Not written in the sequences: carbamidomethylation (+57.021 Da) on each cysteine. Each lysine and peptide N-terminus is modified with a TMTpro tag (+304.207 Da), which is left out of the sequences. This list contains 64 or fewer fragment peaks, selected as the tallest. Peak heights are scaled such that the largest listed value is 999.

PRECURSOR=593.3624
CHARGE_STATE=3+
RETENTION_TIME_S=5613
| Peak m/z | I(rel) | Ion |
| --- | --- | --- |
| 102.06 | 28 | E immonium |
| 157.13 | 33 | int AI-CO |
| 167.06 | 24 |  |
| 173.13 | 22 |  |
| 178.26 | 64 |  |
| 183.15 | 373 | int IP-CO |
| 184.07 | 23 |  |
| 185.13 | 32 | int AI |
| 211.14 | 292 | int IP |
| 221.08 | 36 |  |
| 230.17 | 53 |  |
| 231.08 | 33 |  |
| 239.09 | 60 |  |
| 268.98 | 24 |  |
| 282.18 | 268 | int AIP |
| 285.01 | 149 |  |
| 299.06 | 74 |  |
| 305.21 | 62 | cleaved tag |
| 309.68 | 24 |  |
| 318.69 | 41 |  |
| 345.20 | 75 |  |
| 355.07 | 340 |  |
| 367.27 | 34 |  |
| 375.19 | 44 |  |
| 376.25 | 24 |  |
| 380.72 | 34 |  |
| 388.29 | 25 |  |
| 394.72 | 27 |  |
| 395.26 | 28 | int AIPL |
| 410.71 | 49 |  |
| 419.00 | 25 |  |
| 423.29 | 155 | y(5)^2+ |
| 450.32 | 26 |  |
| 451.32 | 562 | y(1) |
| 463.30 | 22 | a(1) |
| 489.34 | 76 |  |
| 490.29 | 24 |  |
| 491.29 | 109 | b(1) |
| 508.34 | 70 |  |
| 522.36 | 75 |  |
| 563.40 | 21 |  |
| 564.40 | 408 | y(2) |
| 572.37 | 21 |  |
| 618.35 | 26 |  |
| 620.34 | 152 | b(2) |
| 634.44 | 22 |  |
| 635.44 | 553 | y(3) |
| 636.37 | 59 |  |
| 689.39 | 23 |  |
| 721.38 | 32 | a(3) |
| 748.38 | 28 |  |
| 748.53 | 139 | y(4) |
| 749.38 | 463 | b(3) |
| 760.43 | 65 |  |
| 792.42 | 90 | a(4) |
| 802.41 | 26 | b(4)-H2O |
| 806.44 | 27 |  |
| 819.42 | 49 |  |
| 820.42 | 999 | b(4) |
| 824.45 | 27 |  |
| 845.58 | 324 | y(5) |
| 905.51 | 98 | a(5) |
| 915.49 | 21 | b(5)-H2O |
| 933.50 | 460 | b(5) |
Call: WEEAIPLALK
Match confidence: secure
Mods: only the fixed ones
Formula: C72[13C]14H138N14[15N]4O21
Precursor mass error: +1.0 ppm
Share of listed intensity explained: 75%
Backbone bonds with an ion: 9 of 9
Measured neutral mass: 1777.065 Da
Order not fixed by the main ion series: none

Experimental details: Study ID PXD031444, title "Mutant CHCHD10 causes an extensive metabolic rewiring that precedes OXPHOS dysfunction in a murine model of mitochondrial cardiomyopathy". The sample material stems from Mus musculus. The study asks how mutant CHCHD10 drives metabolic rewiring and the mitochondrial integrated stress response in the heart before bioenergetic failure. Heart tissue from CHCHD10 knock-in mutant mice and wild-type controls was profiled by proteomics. Conditions of this sample: material: heart. Enzyme used for proteolysis: trypsin. Note that the data were acquired on Orbitrap Fusion Lumos with HCD fragmentation.